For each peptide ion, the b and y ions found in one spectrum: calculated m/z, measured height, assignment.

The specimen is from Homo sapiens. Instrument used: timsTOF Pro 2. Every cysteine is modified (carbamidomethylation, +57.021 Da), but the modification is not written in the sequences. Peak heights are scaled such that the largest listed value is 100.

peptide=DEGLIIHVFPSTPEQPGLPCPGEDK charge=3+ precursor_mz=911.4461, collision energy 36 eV
302.0983	55	b_3
535.2527	43	y_10 2+
545.2566	100	y_5
705.2872	8	y_6
712.3297	31	y_13 2+
778.4094	30	b_7
802.3400	32	y_7
915.4241	21	y_8
965.9991	30	b_18 2+
972.4455	27	y_9
1024.5463	60	b_9
1069.4983	45	y_10
1094.5408	55	b_20 2+
1309.6787	27	b_12

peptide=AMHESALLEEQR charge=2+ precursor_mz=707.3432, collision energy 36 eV
340.1438	47	b_3
469.1864	45	b_4
627.2555	32	b_6
674.3468	58	y_5
740.3396	51	b_7
858.4680	72	y_7
945.5000	100	y_8
1074.5426	37	y_9
1342.6420	70	y_11

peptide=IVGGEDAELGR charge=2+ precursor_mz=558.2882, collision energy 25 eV
232.1404	55	y_2
327.2027	65	b_4
545.3042	48	y_5
660.3311	43	y_6
789.3737	34	y_7
846.3952	46	y_8
903.4166	100	y_9
1002.4850	49	y_10

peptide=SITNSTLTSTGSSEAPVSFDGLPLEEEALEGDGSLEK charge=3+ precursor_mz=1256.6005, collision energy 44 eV
533.2930	32	y_5
604.2937	28	b_6
648.3199	53	y_6
705.3414	100	y_7
717.3777	44	b_7
808.3885	74	y_15 2+
818.4254	43	b_8
834.3840	48	y_8
864.9305	5	y_16 2+
947.4680	32	y_9
950.9548	21	y_18 2+
1018.5051	46	y_10
1150.5586	28	b_12
1166.0656	32	y_22 2+
1237.5907	58	b_13
1276.5903	70	y_12
1366.6333	24	b_14
1437.6704	14	b_15
1475.6880	40	y_29 2+
1518.7169	36	y_14
1615.7698	45	y_15

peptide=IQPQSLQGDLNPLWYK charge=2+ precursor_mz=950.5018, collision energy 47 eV
310.1761	100	y_2
496.2554	48	y_3
554.2933	100	b_5
667.3774	86	b_6
706.3923	86	y_5
852.4574	46	b_8
933.5193	66	y_7
967.4843	57	b_9
1048.5463	45	y_8
1105.5676	43	y_9
1233.6262	53	y_10
1346.7103	39	y_11
1658.8536	65	y_14

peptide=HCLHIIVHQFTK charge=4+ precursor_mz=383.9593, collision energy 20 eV
262.1474	100	y_4 2+
298.0968	52	b_2
380.2110	69	y_6 2+
395.2289	65	y_3
411.1809	80	b_3
548.2398	57	b_4
569.8005	73	b_9 2+
661.3239	48	b_5
759.4148	58	y_6
774.4080	50	b_6

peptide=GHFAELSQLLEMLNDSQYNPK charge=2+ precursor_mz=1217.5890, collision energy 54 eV
195.0876	100	b_2
342.1561	36	b_3
413.1932	69	b_4
542.2358	89	b_5
655.3198	53	b_6
736.3624	72	y_6
742.3519	74	b_7
983.4945	35	b_9
1096.5786	79	b_10